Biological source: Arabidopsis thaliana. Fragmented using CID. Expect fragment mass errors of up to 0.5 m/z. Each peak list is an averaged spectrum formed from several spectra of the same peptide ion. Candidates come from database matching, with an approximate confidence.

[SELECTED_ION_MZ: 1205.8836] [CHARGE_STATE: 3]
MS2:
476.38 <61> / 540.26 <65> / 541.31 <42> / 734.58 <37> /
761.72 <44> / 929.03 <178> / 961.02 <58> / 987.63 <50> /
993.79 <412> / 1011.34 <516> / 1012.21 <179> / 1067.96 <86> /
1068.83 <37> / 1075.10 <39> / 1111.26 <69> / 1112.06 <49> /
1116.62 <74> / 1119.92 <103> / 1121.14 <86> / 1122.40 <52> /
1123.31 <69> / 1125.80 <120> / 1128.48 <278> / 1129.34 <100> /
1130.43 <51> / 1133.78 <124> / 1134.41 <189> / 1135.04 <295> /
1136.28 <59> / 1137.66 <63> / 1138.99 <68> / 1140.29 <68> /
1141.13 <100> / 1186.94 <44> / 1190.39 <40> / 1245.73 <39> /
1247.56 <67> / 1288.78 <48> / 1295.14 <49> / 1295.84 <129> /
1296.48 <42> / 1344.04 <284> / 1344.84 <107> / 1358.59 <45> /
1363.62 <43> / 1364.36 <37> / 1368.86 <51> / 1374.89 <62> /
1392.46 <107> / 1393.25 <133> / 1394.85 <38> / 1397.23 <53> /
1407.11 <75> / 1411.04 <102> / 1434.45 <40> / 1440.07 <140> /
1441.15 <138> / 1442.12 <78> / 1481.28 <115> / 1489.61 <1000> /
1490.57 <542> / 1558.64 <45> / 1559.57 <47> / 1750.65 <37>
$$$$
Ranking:
- [Dimethyl]-STS[Phospho]SS[Phospho]PPPPPPSSSLPQQEQEQDQQ[Deamidated]QLPLRR | 20%
- [Dimethyl]-STS[Phospho]SS[Phospho]PPPPPPSSSLPQQEQEQDQ[Deamidated]QQLPLRR | 15%
- [Dimethyl]-STS[Phospho]SS[Phospho]PPPPPPSSSLPQQEQEQDQQQ[Deamidated]LPLRR | 15%
- [Dimethyl]-STS[Phospho]SS[Phospho]PPPPPPSSSLPQQEQ[Deamidated]EQDQQQLPLRR | 5%
Too few site-determining ions to place the modification firmly.
What each peak is for the leading candidate: 540.26 is b5-H3PO4, 929.03 is y24(3+) or b8, 993.79 is y26(3+), 1011.34 is y16(2+), 1067.96 is y17(2+), 1122.40 is b11-H3PO4, 1123.31 is b10, 1135.04 is y30-H3PO4(3+), 1137.66 is y9-NH3, 1295.84 is y22(2+), 1296.48 is b13-H3PO4, 1344.04 is y23(2+) or b24-H2O(2+), 1368.86 is b25-H3PO4(2+), 1392.46 is y24(2+), 1489.61 is y26(2+), 1750.65 is y30(2+)